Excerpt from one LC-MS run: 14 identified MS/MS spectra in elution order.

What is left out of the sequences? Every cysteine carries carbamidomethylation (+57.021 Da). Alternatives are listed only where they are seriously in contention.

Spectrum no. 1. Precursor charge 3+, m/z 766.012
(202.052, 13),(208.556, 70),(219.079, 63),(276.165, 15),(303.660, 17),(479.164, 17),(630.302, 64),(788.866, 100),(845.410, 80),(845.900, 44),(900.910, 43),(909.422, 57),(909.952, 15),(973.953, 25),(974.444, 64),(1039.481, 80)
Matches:
1. AM[Oxidation]MEQLSTEPVTDRDGNETR, 90%
Intensity explained: 71%
Fragment assignments: 219.079: b2 | 276.165: y2 | 479.164: b4 | 630.302: y11^2 | 788.866: y14^2 | 845.410: y15^2 | 900.910: y16-NH3^2 | 909.422: y16^2 | 973.953: y17^2 | 1039.481: y18^2

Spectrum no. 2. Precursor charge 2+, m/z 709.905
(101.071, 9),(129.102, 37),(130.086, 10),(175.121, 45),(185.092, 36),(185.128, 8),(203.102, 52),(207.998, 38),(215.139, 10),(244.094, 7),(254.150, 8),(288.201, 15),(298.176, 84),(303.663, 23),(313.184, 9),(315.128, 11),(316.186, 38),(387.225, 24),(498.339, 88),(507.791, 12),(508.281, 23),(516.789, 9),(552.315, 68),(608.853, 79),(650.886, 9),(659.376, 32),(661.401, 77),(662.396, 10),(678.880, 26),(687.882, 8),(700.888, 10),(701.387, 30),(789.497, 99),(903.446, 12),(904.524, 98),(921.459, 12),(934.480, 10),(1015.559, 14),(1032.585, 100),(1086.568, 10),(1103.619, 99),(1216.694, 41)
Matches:
1. TTLAQDKYPIIR, 99%
Intensity explained: 87%
Fragment assignments: 101.071: immonium Q | 175.121: y1 | 185.092: b2-H2O | 185.128: internal-LA | 203.102: b2 | 215.139: internal-TL | 244.094: internal-QD | 288.201: y2 | 298.176: b3-H2O | 313.184: internal-LAQ | 315.128: internal-AQD | 316.186: b3 | 387.225: b4 | 498.339: y4 | 507.791: y8-H2O^2 | 508.281: y8-NH3^2 | 516.789: y8^2 | 552.315: y9^2 | 608.853: y10^2 | 659.376: y11^2 | 661.401: y5 | 700.888: parent-H2O^2 | 701.387: parent-NH3^2 | 789.497: y6 | 903.446: b8-H2O | 904.524: y7 | 921.459: b8 | 1015.559: y8-NH3 | 1032.585: y8 | 1103.619: y9 | 1216.694: y10

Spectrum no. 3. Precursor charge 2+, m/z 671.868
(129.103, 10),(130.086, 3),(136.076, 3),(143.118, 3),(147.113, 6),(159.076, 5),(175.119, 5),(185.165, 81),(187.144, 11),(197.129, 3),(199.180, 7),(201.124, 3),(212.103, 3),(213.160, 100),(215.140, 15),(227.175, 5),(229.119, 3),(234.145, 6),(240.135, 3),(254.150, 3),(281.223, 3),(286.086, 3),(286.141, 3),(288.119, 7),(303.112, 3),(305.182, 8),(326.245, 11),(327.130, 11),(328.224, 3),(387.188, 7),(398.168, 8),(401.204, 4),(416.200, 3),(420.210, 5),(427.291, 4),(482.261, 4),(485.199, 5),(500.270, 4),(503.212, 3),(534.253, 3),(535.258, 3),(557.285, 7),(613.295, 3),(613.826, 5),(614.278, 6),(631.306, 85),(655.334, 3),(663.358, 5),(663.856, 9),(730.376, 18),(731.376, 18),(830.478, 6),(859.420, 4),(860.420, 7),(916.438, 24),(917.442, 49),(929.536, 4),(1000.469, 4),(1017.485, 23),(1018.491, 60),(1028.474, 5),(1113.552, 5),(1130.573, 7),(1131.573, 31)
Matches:
1. VLLTGEVPNDASK, 99%
Intensity explained: 68%
Fragment assignments: 129.103: y1-H2O | 130.086: y1-NH3 | 147.113: y1 | 159.076: internal-TG | 185.165: a2 | 187.144: internal-LT-CO | 197.129: internal-VP | 199.180: internal-LL-CO | 201.124: internal-EV-CO | 212.103: internal-PN | 213.160: b2 | 215.140: internal-LT | 227.175: internal-LL | 229.119: internal-EV | 234.145: y2 | 286.141: internal-GEV | 288.119: internal-TGE | 305.182: y3 | 326.245: b3 | 327.130: internal-PND | 328.224: internal-LLT | 387.188: internal-TGEV | 398.168: internal-PNDA | 401.204: internal-LTGE | 420.210: y4 | 427.291: b4 | 485.199: internal-PNDAS | 534.253: y5 | 613.295: y6-H2O | 614.278: y6-NH3 | 631.306: y6 | 663.358: parent-NH3^2 | 730.376: y7 | 859.420: y8 | 916.438: y9 | 1000.469: y10-NH3 | 1017.485: y10 | 1113.552: y11-NH3 | 1130.573: y11

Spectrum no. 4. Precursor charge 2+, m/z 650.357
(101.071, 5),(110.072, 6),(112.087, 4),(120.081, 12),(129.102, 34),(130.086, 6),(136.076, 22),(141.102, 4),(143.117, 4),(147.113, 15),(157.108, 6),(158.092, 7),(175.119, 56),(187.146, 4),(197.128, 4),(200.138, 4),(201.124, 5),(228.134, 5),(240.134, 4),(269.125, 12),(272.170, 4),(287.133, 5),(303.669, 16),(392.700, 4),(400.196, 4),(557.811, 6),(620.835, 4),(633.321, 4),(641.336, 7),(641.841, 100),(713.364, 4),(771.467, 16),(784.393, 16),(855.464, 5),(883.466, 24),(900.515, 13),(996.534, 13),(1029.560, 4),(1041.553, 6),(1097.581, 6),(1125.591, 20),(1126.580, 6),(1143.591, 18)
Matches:
1. RNEELAAVLER, 99%
Intensity explained: 64%
Fragment assignments: 112.087: immonium R-NH3 | 157.108: y1-H2O | 158.092: y1-NH3 | 175.119: y1 | 287.133: y2-NH3 | 392.700: b7^2 | 400.196: b3 | 641.336: parent-H2O^2 | 641.841: parent-NH3^2 | 713.364: b6 | 771.467: y7 | 784.393: b7 | 855.464: a8 | 883.466: b8 | 900.515: y8 | 996.534: b9 | 1029.560: y9 | 1125.591: b10 | 1126.580: y10-NH3 | 1143.591: y10

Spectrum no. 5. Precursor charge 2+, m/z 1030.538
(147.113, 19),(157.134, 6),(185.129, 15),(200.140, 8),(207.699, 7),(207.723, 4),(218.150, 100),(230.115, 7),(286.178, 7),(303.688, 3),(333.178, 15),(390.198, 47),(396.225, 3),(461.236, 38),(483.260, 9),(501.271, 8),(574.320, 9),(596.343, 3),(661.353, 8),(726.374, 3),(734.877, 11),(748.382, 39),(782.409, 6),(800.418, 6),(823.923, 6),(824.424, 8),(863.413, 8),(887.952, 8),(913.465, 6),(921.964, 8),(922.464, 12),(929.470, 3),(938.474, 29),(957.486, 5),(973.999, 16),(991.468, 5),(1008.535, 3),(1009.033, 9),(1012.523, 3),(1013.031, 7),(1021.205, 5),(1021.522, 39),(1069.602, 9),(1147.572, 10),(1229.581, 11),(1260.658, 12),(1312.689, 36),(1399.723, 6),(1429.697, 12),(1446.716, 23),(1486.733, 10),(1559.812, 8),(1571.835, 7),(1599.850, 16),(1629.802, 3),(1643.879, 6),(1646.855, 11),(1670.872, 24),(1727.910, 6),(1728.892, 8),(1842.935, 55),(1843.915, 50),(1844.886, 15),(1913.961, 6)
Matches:
1. IATQSLGELRQDSSLAGDAK, 99%
Intensity explained: 83%
Fragment assignments: 147.113: y1 | 157.134: a2 | 185.129: b2 | 200.140: y2-H2O | 218.150: y2 | 230.115: internal-TQ | 286.178: b3 | 333.178: y3 | 390.198: y4 | 396.225: b4-H2O | 461.236: y5 | 483.260: b5-H2O | 501.271: b5 | 574.320: y6 | 596.343: b6-H2O | 661.353: y7 | 734.877: b14-H2O^2 | 748.382: y8 | 782.409: b8-H2O | 800.418: b8 | 823.923: y16^2 | 824.424: y16^2 M+1 | 863.413: y9 | 887.952: y17^2 | 921.964: b18^2 | 922.464: b18^2 M+1 | 929.470: y18-H2O^2 | 938.474: y18^2 | 957.486: b19^2 | 973.999: y19^2 | 991.468: y10 | 1021.522: parent-H2O^2 | 1069.602: b10 | 1147.572: y11 | 1260.658: y12 | 1312.689: b12 | 1399.723: b13 | 1429.697: y14-NH3 | 1446.716: y14 | 1559.812: y15 | 1571.835: a15 | 1599.850: b15 | 1629.802: y16-NH3 | 1646.855: y16 | 1670.872: b16 | 1727.910: b17 | 1842.935: b18 | 1913.961: b19

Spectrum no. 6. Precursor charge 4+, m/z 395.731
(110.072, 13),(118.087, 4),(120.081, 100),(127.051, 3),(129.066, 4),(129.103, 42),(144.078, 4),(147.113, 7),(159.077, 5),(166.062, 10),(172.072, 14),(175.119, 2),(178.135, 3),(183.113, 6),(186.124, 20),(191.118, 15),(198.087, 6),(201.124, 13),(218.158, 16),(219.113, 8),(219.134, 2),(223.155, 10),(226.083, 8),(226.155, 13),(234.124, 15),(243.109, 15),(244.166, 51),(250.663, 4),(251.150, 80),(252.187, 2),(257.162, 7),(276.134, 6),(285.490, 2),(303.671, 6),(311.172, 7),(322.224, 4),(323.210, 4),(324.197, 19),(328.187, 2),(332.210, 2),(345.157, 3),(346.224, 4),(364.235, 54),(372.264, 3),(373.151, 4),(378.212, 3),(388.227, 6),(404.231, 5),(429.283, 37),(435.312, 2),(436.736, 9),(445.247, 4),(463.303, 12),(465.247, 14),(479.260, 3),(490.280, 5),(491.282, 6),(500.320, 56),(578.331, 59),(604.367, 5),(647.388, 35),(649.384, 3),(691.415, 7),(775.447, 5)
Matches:
1. LHLVDLNGAFAGKPK, 99%
Intensity explained: 83%
Fragment assignments: 110.072: immonium H | 120.081: immonium F | 129.066: internal-GA | 129.103: y1-H2O | 144.078: internal-NG-CO | 147.113: y1 | 172.072: internal-NG | 186.124: internal-GK | 191.118: internal-AF-CO | 219.113: internal-AF | 223.155: a2 | 226.155: y2-H2O | 243.109: internal-NGA | 244.166: y2 | 250.663: y5^2 | 251.150: b2 | 257.162: internal-AGK | 276.134: internal-GAF | 324.197: y6^2 | 328.187: internal-LVD | 346.224: b3-H2O | 364.235: b3 | 372.264: y3 | 388.227: y8^2 | 404.231: internal-FAGK | 429.283: y4 | 436.736: y9-NH3^2 | 445.247: y9^2 | 463.303: b4 | 465.247: internal-HLVD | 500.320: y5 | 578.331: b5 | 647.388: y6 | 691.415: b6 | 775.447: y8

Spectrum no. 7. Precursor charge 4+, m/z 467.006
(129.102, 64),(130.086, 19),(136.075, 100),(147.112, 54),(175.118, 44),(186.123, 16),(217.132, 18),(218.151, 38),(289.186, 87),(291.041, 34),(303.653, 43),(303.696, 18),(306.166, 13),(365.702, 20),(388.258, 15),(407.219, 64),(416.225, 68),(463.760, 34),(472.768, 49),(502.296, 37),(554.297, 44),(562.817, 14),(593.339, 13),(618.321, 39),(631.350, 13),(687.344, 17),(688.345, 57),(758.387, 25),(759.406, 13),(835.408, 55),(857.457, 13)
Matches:
1. TGHALLHTLYQQNVAAK, 99%
Intensity explained: 65%
Fragment assignments: 129.102: y1-H2O | 130.086: y1-NH3 | 136.075: immonium Y | 147.112: y1 | 218.151: y2 | 289.186: y3 | 365.702: b7^2 | 388.258: y4 | 407.219: b8-H2O^2 | 416.225: b8^2 | 463.760: b9-H2O^2 | 472.768: b9^2 | 502.296: y5 | 554.297: b10^2 | 593.339: b6 | 618.321: b11^2

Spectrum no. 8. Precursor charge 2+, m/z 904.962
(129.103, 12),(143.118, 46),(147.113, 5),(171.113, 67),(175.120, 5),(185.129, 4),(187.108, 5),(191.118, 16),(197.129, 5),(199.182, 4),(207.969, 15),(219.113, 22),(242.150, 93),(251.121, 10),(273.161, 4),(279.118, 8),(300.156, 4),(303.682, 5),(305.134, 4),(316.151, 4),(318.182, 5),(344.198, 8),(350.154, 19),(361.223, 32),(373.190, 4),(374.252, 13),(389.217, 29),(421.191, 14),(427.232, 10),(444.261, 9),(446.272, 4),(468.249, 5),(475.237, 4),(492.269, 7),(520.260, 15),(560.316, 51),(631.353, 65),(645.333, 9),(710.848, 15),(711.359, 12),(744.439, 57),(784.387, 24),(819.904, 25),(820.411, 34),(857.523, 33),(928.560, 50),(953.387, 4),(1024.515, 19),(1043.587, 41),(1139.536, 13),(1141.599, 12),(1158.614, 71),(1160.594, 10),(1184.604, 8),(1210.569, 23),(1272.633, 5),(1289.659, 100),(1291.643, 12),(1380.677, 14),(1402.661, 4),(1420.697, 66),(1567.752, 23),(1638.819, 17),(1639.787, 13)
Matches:
1. AVAFMMDDALLAGERAK, 99%
Intensity explained: 80%
Fragment assignments: 129.103: y1-H2O | 143.118: a2 | 147.113: y1 | 171.113: b2 | 185.129: internal-AL | 191.118: internal-AF-CO | 219.113: internal-AF | 242.150: b3 | 251.121: internal-FM-CO | 279.118: internal-FM | 300.156: internal-DAL | 318.182: internal-VAF | 350.154: internal-AFM | 361.223: a4 | 374.252: y3 | 389.217: b4 | 492.269: a5 | 520.260: b5 | 560.316: y5 | 631.353: y6 | 645.333: y12^2 | 710.848: y13^2 | 744.439: y7 | 784.387: y14^2 | 819.904: y15^2 | 820.411: y15^2 M+1 | 857.523: y8 | 928.560: y9 | 1043.587: y10 | 1158.614: y11 | 1272.633: y12-NH3 | 1289.659: y12 | 1420.697: y13 | 1567.752: y14

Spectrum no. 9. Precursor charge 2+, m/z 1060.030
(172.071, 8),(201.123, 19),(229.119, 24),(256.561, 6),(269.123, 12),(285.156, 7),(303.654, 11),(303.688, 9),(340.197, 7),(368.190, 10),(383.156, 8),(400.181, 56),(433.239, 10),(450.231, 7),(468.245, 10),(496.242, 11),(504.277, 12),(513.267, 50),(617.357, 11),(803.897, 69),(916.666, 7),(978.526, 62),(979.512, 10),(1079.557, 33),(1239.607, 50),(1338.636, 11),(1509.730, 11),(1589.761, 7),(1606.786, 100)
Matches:
1. DLGNLPGNVCTPTYLANTAK, 99%
Intensity explained: 88%
Fragment assignments: 172.071: internal-GN | 201.123: a2 | 229.119: b2 | 269.123: internal-PGN | 285.156: internal-LGN | 368.190: internal-PGNV | 383.156: b4-NH3 | 400.181: b4 | 433.239: y4 | 496.242: b5-NH3 | 504.277: y5 | 513.267: b5 | 617.357: y6 | 803.897: y15^2 | 978.526: y9 | 1079.557: y10 | 1239.607: y11 | 1509.730: y14 | 1589.761: y15-NH3 | 1606.786: y15

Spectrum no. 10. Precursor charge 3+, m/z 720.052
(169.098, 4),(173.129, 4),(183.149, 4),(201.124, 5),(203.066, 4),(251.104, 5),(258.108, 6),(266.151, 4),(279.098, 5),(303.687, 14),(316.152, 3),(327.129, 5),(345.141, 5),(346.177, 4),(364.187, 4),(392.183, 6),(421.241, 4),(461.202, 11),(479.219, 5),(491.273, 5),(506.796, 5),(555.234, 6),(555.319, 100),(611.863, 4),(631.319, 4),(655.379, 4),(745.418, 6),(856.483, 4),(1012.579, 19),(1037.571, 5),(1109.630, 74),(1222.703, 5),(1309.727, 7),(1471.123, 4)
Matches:
1. AADSLDYISLPPAVEAEIRK, 90%
Intensity explained: 83%
Fragment assignments: 169.098: internal-PA | 173.129: internal-SL-CO | 201.124: internal-SL | 203.066: internal-DS | 251.104: internal-DY-CO | 258.108: b3 | 266.151: internal-PPA | 279.098: internal-DY | 316.152: internal-DSL | 327.129: b4-H2O | 345.141: b4 | 346.177: internal-YIS-H2O | 364.187: internal-YIS | 392.183: internal-LDY | 506.796: y9^2 | 555.234: b6-H2O | 555.319: y10^2 | 611.863: y11^2 | 655.379: y12^2 | 745.418: y6 | 1012.579: y9 | 1109.630: y10 | 1222.703: y11 | 1309.727: y12

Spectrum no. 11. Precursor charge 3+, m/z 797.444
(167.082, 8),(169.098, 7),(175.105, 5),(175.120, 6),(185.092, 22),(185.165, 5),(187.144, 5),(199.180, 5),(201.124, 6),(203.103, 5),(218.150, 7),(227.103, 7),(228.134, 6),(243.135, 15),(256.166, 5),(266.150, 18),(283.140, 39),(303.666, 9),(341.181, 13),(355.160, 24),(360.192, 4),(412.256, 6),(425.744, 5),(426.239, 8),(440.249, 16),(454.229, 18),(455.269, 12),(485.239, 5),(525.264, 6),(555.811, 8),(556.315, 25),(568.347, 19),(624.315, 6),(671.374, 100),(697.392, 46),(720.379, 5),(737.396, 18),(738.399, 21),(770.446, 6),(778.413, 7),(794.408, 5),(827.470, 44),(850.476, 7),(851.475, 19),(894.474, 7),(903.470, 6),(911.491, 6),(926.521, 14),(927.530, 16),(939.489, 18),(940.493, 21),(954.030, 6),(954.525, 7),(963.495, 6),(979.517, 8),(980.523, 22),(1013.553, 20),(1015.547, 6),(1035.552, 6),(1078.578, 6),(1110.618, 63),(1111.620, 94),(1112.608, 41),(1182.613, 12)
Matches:
1. TAPTNPPFLIEVPSVGVPEQVAK, 90%
Intensity explained: 51%
Fragment assignments: 201.124: y2-NH3 | 218.150: y2 | 256.166: internal-VGV | 341.181: internal-PSVG | 355.160: internal-PEQ | 440.249: internal-PSVGV | 454.229: internal-VPEQ | 455.269: internal-PPFL | 485.239: b5 | 525.264: internal-PEQVA | 555.811: y11^2 | 556.315: y5-H2O | 568.347: internal-PPFLI | 671.374: y6 | 697.392: internal-PPFLIE | 770.446: y7 | 827.470: y8 | 926.521: y9 | 927.530: y9 M+1 | 939.489: b9 | 940.493: b9 M+1 | 1013.553: y10 | 1035.552: b10-NH3 | 1110.618: y11

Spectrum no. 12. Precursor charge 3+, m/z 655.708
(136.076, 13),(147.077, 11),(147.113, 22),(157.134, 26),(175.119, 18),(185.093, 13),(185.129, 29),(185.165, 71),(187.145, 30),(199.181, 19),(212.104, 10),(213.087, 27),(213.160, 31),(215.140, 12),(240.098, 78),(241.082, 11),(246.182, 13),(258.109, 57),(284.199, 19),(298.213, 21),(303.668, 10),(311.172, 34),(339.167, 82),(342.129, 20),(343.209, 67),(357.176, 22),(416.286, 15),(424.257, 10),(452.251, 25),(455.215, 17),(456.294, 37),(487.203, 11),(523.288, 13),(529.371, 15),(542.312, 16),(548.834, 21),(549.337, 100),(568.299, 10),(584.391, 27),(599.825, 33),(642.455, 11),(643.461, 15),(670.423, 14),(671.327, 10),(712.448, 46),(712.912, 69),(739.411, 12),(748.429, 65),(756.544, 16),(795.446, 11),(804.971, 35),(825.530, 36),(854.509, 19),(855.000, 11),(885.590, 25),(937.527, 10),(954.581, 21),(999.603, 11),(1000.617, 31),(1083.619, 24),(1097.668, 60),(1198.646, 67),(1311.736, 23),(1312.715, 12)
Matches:
1. EQVLALIDEEIQKLPAR, 99%
Intensity explained: 62%
Fragment assignments: 157.134: internal-LA-CO | 175.119: y1 | 185.129: internal-LA | 185.165: internal-VL-CO | 213.160: internal-VL | 240.098: b2-H2O | 241.082: b2-NH3 | 258.109: b2 | 284.199: internal-VLA | 298.213: internal-LAL | 339.167: b3-H2O | 343.209: y3 | 357.176: b3 | 452.251: b4-H2O | 456.294: y4 | 487.203: internal-IDEE | 523.288: b5-H2O | 542.312: y9^2 | 584.391: y5 | 599.825: y10^2 | 712.448: y6 | 712.912: y12^2 | 748.429: y13^2 | 804.971: y14^2 | 825.530: y7 | 854.509: y15^2 | 954.581: y8 | 1083.619: y9 | 1198.646: y10 | 1311.736: y11

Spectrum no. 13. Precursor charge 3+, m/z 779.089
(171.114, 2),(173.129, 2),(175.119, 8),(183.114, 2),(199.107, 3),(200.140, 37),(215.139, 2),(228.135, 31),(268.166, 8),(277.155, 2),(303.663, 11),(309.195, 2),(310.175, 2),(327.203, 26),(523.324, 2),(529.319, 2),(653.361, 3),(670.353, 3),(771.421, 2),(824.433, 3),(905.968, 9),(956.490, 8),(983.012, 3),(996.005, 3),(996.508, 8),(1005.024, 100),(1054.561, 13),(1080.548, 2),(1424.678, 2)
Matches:
1. NLVPTYTLEEFVASLETPRR, 90%
Intensity explained: 87%
Fragment assignments: 171.114: internal-VA | 175.119: y1 | 199.107: internal-PT | 200.140: a2 | 215.139: internal-TL | 228.135: b2 | 309.195: b3-H2O | 310.175: b3-NH3 | 327.203: b3 | 529.319: y4 | 670.353: b6-H2O | 824.433: y14^2 | 905.968: y15^2 | 956.490: y16^2 | 996.005: y17-H2O^2 | 996.508: y17-NH3^2 | 1005.024: y17^2 | 1054.561: y18^2

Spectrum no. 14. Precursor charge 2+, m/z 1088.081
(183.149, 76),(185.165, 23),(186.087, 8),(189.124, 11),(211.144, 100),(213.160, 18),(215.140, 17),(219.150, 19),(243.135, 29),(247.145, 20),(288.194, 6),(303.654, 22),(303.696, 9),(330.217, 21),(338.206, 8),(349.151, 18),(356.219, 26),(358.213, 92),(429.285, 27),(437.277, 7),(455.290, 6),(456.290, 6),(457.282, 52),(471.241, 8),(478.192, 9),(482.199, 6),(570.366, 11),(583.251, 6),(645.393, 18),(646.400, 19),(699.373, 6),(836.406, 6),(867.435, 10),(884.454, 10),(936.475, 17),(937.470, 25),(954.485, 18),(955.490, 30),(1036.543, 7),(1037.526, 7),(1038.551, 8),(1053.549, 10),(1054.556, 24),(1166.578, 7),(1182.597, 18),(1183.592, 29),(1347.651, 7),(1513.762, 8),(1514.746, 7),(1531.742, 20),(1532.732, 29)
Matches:
1. EILVENGQAVEYGQPLFVIG, 90%
Intensity explained: 40%
Fragment assignments: 189.124: y2 | 215.140: a2 | 243.135: b2 | 288.194: y3 | 338.206: b3-H2O | 349.151: internal-YGQ | 356.219: b3 | 358.213: internal-PLF | 437.277: b4-H2O | 455.290: b4 | 457.282: internal-PLFV | 478.192: internal-EYGQ | 570.366: internal-PLFVI | 645.393: y6 | 936.475: b9-H2O | 937.470: b9-NH3 | 954.485: b9 | 1036.543: b10-NH3 | 1053.549: b10 | 1182.597: b11

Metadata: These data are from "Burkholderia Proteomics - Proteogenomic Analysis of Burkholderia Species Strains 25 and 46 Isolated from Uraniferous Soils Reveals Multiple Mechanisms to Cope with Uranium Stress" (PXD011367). The sample was sourced from Burkholderia sp. H5.7(2011). Recorded for this sample: strain: SRS-46; genome: SAMN08567954; material: cells; treatment: uranyl nitrate; dose: 1000 µM uranium; time: 1 day; medium: 4 M medium with 0.04% yeast extract. Digest: trypsin. Mass spectrometer: Q Exactive.